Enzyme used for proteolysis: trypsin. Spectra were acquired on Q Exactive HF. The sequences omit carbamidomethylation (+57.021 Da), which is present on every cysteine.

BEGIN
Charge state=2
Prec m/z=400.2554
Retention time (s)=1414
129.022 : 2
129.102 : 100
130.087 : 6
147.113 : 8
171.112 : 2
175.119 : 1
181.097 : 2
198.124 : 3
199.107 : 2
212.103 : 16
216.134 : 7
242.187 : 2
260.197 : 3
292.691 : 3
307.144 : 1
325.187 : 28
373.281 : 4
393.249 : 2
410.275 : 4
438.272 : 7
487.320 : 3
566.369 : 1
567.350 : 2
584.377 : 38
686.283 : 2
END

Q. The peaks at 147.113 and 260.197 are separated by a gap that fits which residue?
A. Between the peaks lies a gap of 113.084, matching leucine or isoleucine (L/I), for which the residue mass is 113.084.

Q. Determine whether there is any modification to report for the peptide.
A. The answer is no.

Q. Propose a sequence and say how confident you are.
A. SKPNLLK, very strong, 99%

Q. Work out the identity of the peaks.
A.
ion	m/z
y(1)-H2O	129.102
y(1)-NH3	130.087
y(1)	147.113
b(2)-H2O	198.124
b(2)-NH3	199.107
b(2)	216.134
y(2)-H2O	242.187
y(2)	260.197
y(5)++	292.691
PNL internal	325.187
y(3)	373.281
PNLL internal	438.272
y(4)	487.320
y(5)-NH3	567.350
y(5)	584.377

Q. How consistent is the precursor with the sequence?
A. The error is -0.1 ppm, given a calculated m/z of 400.2554.

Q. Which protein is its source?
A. Brefeldin A-inhibited guanine nucleotide-exchange protein 1 (ARFGEF1, Q9Y6D6), residues 1715 to 1721 (shared; other genes: 1).

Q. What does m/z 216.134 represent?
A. At m/z 216.134: b(2), corresponding to the first 2 residues (SK), charge 1+.

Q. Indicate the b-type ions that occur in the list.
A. b2.